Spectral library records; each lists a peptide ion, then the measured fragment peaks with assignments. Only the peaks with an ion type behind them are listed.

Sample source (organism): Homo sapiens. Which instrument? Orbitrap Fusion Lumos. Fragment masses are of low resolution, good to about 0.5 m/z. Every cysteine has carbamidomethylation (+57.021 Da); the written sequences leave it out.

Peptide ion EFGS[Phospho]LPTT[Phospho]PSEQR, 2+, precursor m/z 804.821
120.10;20%[imm(F)] 175.20;20%[y1] 249.14;18%[a2] 259.10;20%[b2-H2O]
303.24;21%[y2] 350.27;19%[y6-H3PO4²⁺] 403.26;21%[b4-H3PO4] 498.36;70%[y8²⁺]
516.29;33%[b5-H3PO4] 519.26;12%[y4] 616.38;100%[y5] 617.36;34%[y5 M+1]
699.36;31%[y6-H3PO4] 797.39;12%[y6] 897.50;58%[y8-H3PO4] 898.44;33%[y7]
995.47;84%[y8] 996.49;48%[y8 M+1]
Match probability: 98%